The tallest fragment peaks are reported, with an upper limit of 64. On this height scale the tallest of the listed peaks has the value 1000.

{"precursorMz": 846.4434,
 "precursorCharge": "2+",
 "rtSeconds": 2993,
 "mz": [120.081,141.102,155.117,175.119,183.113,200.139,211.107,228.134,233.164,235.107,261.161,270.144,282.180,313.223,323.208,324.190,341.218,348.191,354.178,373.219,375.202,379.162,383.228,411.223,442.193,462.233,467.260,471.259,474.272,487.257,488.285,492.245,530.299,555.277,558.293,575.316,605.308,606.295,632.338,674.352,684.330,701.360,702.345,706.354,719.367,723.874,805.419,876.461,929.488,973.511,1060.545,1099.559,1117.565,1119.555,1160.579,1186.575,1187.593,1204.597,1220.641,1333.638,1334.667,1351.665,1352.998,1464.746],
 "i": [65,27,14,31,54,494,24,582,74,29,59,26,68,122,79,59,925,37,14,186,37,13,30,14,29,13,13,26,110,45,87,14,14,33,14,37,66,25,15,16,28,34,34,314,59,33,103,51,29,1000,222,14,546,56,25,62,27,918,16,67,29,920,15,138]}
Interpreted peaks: y9 (973.511); b3 (341.218); y13 (1351.665); y12 (1204.597); b2 (228.134); y11 (1117.565); a2 (200.139); y6 (706.354); y10 (1060.545); y3 (373.219); y14 (1464.746); a3 (313.223); y4 (474.272); y7 (805.419); b4 (488.285); b3-H2O (323.208); internal-LF-CO (233.164); y5 (605.308); imm F (120.081); y12-H2O (1186.575); b3-NH3 (324.190); internal-LF (261.161); b7 (719.367); y8 (876.461); y9++ (487.257); internal-LFS (348.191); b5 (575.316); b7-NH3 (702.345); b7-H2O (701.360); y14-H2O++ (723.874); y1 (175.119); internal-FS (235.107); b4-NH3 (471.259); b2-NH3 (211.107); b6 (632.338); b5-NH3 (558.293); y11-H2O (1099.559); internal-FSGS (379.162)
Sequences that fit: {"NLLFSGSPAVTMTPTR": 0.99}
Modified residues: none
Theoretical neutral mass: 1690.8712 Da
Matched intensity: 91%
Cleavages seen: 13 of 15
Protein: Rho GTPase-activating protein 19 (ARHGAP19, Q14CB8)
Location: 464-479
Species: Homo sapiens
Precursor neutral mass: 1690.872 Da
Residues the ladder does not order: N1-L2, P14-T15

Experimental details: Species of origin: Homo sapiens. The peptides result from digestion with trypsin. Peptide fragmentation: HCD.